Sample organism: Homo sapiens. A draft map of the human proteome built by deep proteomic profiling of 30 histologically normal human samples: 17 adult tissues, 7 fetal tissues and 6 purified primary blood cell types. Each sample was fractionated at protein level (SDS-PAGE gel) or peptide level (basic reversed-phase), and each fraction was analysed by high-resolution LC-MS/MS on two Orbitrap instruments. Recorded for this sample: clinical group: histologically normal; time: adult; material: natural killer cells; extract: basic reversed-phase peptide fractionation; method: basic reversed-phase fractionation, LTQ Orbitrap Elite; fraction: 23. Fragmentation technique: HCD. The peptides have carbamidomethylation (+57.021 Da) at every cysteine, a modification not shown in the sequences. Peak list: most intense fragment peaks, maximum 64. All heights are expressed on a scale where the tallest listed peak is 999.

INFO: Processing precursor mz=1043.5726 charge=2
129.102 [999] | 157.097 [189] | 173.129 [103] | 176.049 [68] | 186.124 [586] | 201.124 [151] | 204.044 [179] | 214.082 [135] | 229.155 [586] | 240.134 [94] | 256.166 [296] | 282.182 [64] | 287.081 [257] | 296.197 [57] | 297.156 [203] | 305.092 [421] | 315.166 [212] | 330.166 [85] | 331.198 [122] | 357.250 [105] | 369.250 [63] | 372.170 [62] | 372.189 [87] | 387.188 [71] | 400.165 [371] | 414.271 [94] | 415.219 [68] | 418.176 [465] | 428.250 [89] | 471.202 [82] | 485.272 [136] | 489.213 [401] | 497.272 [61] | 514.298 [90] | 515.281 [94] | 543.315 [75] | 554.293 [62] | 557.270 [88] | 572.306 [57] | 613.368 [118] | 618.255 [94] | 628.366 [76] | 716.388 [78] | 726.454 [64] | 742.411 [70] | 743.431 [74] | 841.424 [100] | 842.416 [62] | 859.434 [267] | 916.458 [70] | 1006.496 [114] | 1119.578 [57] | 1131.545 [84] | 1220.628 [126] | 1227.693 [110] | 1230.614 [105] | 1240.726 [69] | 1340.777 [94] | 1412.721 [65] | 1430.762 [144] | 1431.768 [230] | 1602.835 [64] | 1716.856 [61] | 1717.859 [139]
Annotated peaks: 173.129 -> int IS-CO | 176.049 -> a1 | 186.124 -> int GK | 201.124 -> int IS | 204.044 -> b1 | 229.155 -> y2 | 287.081 -> b2-H2O | 297.156 -> int EGK-H2O | 305.092 -> b2 | 315.166 -> int EGK | 330.166 -> int SLE | 357.250 -> y3 | 387.188 -> int SLEG | 400.165 -> b3-H2O | 414.271 -> y4 | 415.219 -> int TLAE | 418.176 -> b3 | 428.250 -> int EKLG | 471.202 -> b4-H2O | 489.213 -> b4 | 543.315 -> y5 | 557.270 -> b11-H2O++ | 618.255 -> b5 | 743.431 -> y7 | 841.424 -> b7-H2O | 842.416 -> b7-NH3 | 859.434 -> b7 | 916.458 -> b8 | 1131.545 -> b11 | 1227.693 -> y13 | 1230.614 -> b12 | 1340.777 -> y14 | 1412.721 -> b14-H2O
Possible sequences:
* (carb)-CTLAEKLGGSAVISLEGKPL (0.99)
Modifications: carbamylation on the N-terminus; Formula: C90H156N24O30S; Calculated mass: 2085.1140 Da; Precursor mass error: +8.0 ppm; Cleavages seen: 15 of 19; Order not shown by the fragments: G9-A11, S14-L15, P19-L20